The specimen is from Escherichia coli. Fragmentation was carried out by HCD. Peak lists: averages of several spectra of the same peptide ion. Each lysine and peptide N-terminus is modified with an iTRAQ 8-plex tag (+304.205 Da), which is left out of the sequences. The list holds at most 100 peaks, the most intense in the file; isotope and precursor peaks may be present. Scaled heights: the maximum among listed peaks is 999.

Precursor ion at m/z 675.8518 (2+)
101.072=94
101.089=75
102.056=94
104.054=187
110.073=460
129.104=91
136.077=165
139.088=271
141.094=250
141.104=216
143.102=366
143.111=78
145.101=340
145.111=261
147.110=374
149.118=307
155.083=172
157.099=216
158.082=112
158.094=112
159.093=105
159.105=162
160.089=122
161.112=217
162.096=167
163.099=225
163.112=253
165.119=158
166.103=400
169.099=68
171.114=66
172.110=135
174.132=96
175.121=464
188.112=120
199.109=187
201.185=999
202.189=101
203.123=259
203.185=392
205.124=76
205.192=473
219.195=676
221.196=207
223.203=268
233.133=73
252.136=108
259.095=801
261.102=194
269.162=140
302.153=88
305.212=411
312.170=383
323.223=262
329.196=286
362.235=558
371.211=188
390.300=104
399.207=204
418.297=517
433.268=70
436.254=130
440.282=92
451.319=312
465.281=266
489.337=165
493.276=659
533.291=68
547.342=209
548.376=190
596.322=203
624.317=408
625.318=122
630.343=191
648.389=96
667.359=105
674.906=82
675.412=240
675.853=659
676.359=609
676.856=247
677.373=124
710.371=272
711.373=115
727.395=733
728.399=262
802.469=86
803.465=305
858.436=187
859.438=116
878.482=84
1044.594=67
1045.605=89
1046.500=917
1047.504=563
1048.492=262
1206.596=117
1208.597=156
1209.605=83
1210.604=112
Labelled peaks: {"104.054": "imm(M)", "158.094": "y1-17", "175.121": "y1", "252.136": "PPG internal", "302.153": "PGF internal", "305.212": "whole tag", "312.170": "y3-17", "329.196": "y3", "362.235": "b1", "399.207": "PPGF internal", "465.281": "a2", "493.276": "b2", "533.291": "y5", "596.322": "a3", "624.317": "b3", "625.318": "b3 13C", "630.343": "y6", "667.359": "parent-17^2", "675.853": "parent^2", "676.359": "parent^2 13C", "676.856": "parent^2 13C2", "710.371": "y7-17", "711.373": "y7-17 13C", "727.395": "y7", "728.399": "y7 13C", "858.436": "y8", "859.438": "y8 13C"}
ID: GMMPPGFPGR [0.99]
Mods: only the fixed ones
Monoisotopic mass: 1349.6891 Da
Share of listed intensity explained: 32%
Cleavages seen: 7 of 9
Protein's organism: Escherichia coli